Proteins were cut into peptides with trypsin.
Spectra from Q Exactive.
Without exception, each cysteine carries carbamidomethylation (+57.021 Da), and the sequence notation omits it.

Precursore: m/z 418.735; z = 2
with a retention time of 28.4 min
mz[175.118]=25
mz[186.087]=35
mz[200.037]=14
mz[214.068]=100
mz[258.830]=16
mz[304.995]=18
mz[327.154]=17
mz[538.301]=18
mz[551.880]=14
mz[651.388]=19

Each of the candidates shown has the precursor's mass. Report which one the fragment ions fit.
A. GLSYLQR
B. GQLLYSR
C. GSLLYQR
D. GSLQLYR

Best fit: B
Series b and y, matched ions: 1 for A, 4 for B, 1 for C and 1 for D.

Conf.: almost certain, 99%
What each peak is: y1 (175.12); b2 (186.09); y4 (538.30); y5 (651.39)